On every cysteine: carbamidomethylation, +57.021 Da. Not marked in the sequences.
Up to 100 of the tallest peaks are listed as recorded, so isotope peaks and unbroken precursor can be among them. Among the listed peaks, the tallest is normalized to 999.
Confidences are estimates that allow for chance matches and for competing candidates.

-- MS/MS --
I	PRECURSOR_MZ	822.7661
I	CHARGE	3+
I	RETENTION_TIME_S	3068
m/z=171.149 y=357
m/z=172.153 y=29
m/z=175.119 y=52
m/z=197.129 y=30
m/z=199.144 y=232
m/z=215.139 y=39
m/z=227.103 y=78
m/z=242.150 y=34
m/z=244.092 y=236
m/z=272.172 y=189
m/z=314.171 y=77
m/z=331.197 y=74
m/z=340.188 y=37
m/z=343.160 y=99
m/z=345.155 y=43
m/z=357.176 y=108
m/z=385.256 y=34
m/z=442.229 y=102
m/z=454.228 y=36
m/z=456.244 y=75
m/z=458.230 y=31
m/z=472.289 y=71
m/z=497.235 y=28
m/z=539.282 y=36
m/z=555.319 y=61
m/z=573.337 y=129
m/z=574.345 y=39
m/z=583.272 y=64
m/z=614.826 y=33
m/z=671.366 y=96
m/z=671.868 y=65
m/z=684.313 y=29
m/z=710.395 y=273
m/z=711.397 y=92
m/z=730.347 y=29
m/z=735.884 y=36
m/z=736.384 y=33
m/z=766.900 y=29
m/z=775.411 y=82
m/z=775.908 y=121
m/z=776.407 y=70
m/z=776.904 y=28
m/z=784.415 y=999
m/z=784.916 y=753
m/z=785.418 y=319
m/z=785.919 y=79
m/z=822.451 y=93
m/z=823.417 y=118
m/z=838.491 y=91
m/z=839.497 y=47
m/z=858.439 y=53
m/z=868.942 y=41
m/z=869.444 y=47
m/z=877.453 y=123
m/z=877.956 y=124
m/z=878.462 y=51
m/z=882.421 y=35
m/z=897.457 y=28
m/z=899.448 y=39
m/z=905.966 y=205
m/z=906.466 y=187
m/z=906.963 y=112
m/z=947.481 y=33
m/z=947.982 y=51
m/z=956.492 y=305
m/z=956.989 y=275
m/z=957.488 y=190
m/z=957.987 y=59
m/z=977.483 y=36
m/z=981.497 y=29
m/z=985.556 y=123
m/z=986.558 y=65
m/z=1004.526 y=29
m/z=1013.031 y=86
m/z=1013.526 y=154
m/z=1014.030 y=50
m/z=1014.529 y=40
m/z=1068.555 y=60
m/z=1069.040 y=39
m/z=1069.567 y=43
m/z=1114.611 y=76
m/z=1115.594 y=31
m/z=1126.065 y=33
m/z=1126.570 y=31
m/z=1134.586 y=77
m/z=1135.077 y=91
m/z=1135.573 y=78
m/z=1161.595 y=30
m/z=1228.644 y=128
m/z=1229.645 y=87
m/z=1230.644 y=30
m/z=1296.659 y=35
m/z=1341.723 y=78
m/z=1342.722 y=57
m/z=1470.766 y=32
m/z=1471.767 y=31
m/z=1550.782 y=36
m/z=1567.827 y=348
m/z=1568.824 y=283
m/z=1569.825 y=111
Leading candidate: VVDQLTGWPELNEFKHTSIPR
Probability: 0.99
Modified residues: none
Chemical formula: C112H172N30O33
Precursor error: +2.5 ppm
Explained intensity: 90%
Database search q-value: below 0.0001
Species: Frankia alni
Matched peaks: 171.149 a2; 172.153 a2 isotope; 175.119 y1; 197.129 int(LT-H2O); 199.144 b2; 215.139 int(LT); 227.103 int(PE); 242.150 int(QL); 244.092 int(DQ); 272.172 y2; 314.171 b3; 340.188 int(PEL); 343.160 int(VDQ); 345.155 int(TGW); 357.176 int(DQL); 385.256 y3; 442.229 b4; 454.228 int(PELN); 456.244 int(VDQL); 472.289 y4; 555.319 b5; 573.337 y5; 574.345 y5 isotope; 583.272 int(PELNE); 614.826 y10²⁺; 671.366 y11²⁺; 671.868 y11²⁺ isotope; 710.395 y6; 711.397 y6 isotope; 735.884 y12²⁺; 736.384 y12²⁺ isotope; 775.411 y13-H2O²⁺; 775.908 y13-NH3²⁺; 776.407 y13-NH3²⁺ isotope; 776.904 y13-NH3²⁺ 2nd isotope; 784.415 y13²⁺; 784.916 y13²⁺ isotope; 785.418 y13²⁺ 2nd isotope; 785.919 y13²⁺ 3rd isotope; 838.491 y7; 839.497 y7 isotope; 868.942 y14-NH3²⁺; 869.444 y14-NH3²⁺ isotope; 877.453 y14²⁺; 877.956 y14²⁺ isotope; 878.462 y14²⁺ 2nd isotope; 897.457 y15-NH3²⁺; 905.966 y15²⁺; 906.466 y15²⁺ isotope; 906.963 y15²⁺ 2nd isotope; 947.481 b16²⁺; 947.982 y16-NH3²⁺; 956.492 y16²⁺; 956.989 y16²⁺ isotope; 957.488 y16²⁺ 2nd isotope; 957.987 y16²⁺ 3rd isotope; 985.556 y8; 986.558 y8 isotope; 1004.526 y17-NH3²⁺; 1013.031 y17²⁺; 1013.526 y17²⁺ isotope; 1014.030 y17²⁺ 2nd isotope; 1014.529 y17²⁺ 3rd isotope; 1068.555 y18-NH3²⁺; 1114.611 y9; 1126.065 y19-NH3²⁺; 1126.570 y19-NH3²⁺ isotope; 1134.586 y19²⁺; 1228.644 y10; 1229.645 y10 isotope; 1230.644 y10 2nd isotope; 1341.723 y11; 1342.722 y11 isotope; 1470.766 y12; 1471.767 y12 isotope; 1550.782 y13-NH3; 1567.827 y13; 1568.824 y13 isotope; 1569.825 y13 2nd isotope

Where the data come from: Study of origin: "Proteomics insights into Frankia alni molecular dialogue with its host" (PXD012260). Organism(s): Frankia alni ACN14a. Sample details: strain: ACN14a. For digestion, trypsin was used. MS instrument: Q Exactive.